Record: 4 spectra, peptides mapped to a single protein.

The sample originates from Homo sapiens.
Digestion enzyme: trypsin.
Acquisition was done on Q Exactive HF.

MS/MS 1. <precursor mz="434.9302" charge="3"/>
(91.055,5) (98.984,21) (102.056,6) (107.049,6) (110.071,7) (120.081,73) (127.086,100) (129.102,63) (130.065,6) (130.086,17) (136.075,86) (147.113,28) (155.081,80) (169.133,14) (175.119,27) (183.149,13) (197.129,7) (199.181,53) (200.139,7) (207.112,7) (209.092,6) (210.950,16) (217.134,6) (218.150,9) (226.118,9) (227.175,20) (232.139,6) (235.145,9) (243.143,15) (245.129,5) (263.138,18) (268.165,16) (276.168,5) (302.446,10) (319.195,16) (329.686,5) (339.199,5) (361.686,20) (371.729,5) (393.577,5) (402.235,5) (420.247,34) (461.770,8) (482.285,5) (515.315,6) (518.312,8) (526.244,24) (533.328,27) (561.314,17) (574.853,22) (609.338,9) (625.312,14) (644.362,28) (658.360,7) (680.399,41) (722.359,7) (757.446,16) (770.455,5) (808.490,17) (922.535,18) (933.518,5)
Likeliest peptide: GPLLNKFLTTAK
Reliability: firm, 99%
Alternatives: none
Interpreted peaks:
ion	m/z
imm. F	120.081
a2	127.086
y1-H2O	129.102
y1-NH3	130.086
y1	147.113
b2	155.081
internal-LL-CO	199.181
y2-H2O	200.139
y2	218.150
internal-LL	227.175
internal-NK	243.143
b3	268.165
internal-KF	276.168
y3	319.195
y4-H2O	402.235
y4	420.247
y8^2	461.770
y5-H2O	515.315
y9^2	518.312
y5	533.328
y10^2	574.853
y6	680.399
b7	770.455
y7	808.490
y8	922.535

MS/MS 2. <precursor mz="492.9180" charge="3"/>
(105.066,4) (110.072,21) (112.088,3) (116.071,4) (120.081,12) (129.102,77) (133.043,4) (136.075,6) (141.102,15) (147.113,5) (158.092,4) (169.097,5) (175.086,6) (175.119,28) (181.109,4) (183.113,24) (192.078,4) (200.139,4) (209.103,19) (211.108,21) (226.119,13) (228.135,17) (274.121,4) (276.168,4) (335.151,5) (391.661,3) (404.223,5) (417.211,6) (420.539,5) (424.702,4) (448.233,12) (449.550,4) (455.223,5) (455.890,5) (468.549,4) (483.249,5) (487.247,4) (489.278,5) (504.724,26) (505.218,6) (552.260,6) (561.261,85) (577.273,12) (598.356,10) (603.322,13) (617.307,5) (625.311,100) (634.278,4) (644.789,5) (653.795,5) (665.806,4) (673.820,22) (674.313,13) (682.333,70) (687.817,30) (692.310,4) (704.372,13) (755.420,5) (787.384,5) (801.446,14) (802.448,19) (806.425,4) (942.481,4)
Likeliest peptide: LNKLC[Carbamidomethyl]RDELC[Carbamidomethyl]R
Reliability: firm, 99%
Alternatives: none
Interpreted peaks:
ion	m/z
imm. R-NH3	112.088
imm. C(cam)	133.043
y1-NH3	158.092
y1	175.119
a2	200.139
b2-NH3	211.108
b2	228.135
internal-LC[Carbamidomethyl]	274.121
y2	335.151
y9^3	417.211
y6^2	424.702
y3	448.233
y10^3	455.223
p-NH3^3	487.247
y7^2	504.724
y8-H2O^2	552.260
y8^2	561.261
y4	577.273
y9^2	625.311
y10-NH3^2	673.820
y10^2	682.333
y5	692.310

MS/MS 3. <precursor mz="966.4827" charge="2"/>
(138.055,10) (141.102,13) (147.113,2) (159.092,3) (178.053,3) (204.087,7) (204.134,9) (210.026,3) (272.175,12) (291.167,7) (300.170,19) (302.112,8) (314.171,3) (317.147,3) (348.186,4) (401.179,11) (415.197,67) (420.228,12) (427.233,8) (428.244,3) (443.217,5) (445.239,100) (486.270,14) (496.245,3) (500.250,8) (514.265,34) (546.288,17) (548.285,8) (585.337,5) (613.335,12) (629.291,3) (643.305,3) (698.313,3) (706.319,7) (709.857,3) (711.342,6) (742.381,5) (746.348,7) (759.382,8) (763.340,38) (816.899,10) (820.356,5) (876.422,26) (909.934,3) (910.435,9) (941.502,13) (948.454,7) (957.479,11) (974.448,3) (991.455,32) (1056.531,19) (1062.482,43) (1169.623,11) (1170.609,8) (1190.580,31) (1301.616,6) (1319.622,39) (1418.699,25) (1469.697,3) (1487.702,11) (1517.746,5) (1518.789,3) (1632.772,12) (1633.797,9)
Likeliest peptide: IWDVVEKADIGC[Carbamidomethyl]TPGSGK
Reliability: firm, 99%
Alternatives: none
Interpreted peaks:
ion	m/z
y1	147.113
imm. W	159.092
y2	204.134
a2	272.175
y3	291.167
b2	300.170
internal-WD	302.112
internal-DVV	314.171
y4	348.186
internal-WDV	401.179
b3	415.197
y5-H2O	427.233
y5	445.239
a4	486.270
internal-WDVV	500.250
b4	514.265
y6	546.288
a5	585.337
b5	613.335
y7	706.319
y14^2	709.857
b6	742.381
y15^2	759.382
y8	763.340
y16^2	816.899
y9	876.422
y17^2	909.934
b8	941.502
p-H2O^2	957.479
y10	991.455
b9	1056.531
y11	1062.482
b10	1169.623
y12	1190.580
y13-H2O	1301.616
y13	1319.622
y14	1418.699
b13-H2O	1469.697
b13	1487.702
y15	1517.746
y16	1632.772

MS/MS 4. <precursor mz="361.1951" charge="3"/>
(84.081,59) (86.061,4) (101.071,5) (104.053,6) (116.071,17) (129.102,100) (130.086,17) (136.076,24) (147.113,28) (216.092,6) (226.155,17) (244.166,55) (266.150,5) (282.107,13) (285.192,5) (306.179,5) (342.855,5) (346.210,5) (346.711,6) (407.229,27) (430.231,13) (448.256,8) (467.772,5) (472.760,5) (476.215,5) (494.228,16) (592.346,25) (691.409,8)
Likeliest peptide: M[Oxidation]DKVGKYPK
Reliability: firm, 99%
Alternatives: none
Interpreted peaks:
ion	m/z
imm. K-NH3	84.081
imm. M	104.053
y1-H2O	129.102
y1-NH3	130.086
imm. Y	136.076
y1	147.113
y2-H2O	226.155
y2	244.166
internal-KVG	285.192
y6^2	346.210
y3	407.229
internal-VGKY	448.256
y8^2	467.772
y5	592.346
y6	691.409

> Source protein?
Complement C3 (C3, P01024).